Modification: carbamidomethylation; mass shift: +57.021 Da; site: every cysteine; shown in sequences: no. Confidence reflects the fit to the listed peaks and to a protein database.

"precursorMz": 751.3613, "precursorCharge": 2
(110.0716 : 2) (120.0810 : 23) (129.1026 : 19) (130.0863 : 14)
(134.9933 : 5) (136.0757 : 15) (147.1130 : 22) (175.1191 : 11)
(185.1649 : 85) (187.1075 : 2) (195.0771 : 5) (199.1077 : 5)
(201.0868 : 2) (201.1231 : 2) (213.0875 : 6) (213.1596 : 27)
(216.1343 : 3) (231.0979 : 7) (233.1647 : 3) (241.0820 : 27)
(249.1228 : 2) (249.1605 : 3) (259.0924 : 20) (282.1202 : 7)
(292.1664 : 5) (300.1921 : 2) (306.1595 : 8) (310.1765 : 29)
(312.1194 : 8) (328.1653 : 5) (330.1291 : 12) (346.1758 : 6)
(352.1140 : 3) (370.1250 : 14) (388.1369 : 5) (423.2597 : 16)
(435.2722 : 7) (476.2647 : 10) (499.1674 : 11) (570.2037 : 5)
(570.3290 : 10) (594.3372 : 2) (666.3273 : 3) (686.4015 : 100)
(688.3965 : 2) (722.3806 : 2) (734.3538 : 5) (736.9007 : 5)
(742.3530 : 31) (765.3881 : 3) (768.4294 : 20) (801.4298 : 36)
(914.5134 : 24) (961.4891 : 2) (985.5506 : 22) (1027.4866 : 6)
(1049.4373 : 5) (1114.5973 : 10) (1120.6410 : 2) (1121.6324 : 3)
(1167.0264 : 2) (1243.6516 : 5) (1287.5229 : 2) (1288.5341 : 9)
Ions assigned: y1 +R at 175.1191, y2 +M at 306.1595, y4 +GI at 476.2647, y6 +PL at 686.4015, y7 +D at 801.4298, y8 +L at 914.5134, y9 +A at 985.5506, y10 +E at 1114.5973, b2 +EE at 259.0924, b3 +E at 388.1369, b2-H2O at 241.0820, b3-H2O at 370.1250, b4-H2O at 499.1674, b5-H2O at 570.2037, a2 at 231.0979, precursor-H2O²⁺ at 742.3530, internal-EA at 201.0868, internal-DP at 213.0875, internal-EEA-H2O at 312.1194, internal-EEA at 330.1291
Call: EEEEALDPLGIMR
Estimated probability: 0.99
Mass error: -3.3 ppm
Explained intensity: 48%
Cleavages seen: 9 of 12
Protein match: HCLS1-binding protein 3 (HS1BP3, Q53T59)
Taxon: Homo sapiens
Order not fixed by the main ion series: P8-L9, G10-I11

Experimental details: Taxon: Homo sapiens. Fragmentation = HCD.